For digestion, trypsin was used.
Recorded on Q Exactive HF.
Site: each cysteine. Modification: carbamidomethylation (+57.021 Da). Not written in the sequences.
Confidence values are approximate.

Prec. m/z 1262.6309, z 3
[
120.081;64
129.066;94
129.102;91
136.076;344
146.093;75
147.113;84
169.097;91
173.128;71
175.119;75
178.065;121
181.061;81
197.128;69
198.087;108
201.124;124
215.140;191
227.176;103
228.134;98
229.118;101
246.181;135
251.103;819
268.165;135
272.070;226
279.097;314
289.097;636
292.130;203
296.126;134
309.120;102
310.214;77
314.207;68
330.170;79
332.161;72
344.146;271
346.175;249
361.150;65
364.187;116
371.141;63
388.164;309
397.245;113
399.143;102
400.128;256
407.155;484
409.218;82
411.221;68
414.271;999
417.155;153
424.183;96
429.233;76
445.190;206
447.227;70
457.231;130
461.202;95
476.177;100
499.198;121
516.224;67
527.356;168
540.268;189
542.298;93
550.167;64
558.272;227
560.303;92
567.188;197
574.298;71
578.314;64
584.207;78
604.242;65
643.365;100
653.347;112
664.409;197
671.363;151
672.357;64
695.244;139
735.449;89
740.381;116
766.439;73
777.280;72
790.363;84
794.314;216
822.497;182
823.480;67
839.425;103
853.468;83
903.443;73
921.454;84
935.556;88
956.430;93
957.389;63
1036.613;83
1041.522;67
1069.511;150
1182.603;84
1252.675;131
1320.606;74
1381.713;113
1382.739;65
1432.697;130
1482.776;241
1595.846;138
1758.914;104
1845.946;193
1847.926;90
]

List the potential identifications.
DYQCQVYSIITLDDLISYLTESETLSAHLPAVK
Reliability: confident, 99%
Also possible: none found

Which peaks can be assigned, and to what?
414.27  y4
251.10  a2
407.16  b3
136.08  Y immonium
279.10  b2
388.16  internal-CQV
344.15  internal-LDD
346.18  internal-YSI-H2O
1482.78  y14
794.31  b6
445.19  internal-TLDD
567.19  b4
664.41  y6
1845.95  y17
822.50  y8
527.36  y5
417.16  internal-QCQ
695.24  b5
1595.85  y15
268.17  internal-PAV
246.18  y2
1252.68  y12
457.23  internal-LDDL
364.19  internal-YSI
1381.71  y13
397.25  y4-NH3
1758.91  y16
129.10  y1-H2O
735.45  y7
935.56  y9
147.11  y1
1036.61  y10
409.22  internal-LSAH
429.23  internal-DLIS
777.28  b6-NH3
314.21  internal-SII
516.22  internal-QCQV
550.17  b4-NH3
957.39  b7

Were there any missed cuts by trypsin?
No.

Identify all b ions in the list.
b2, b3, b4, b5, b6 and b7.

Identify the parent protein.
Orotate phosphoribosyltransferase (pyrE, B4F0W4, Proteus mirabilis), residues 173 to 205.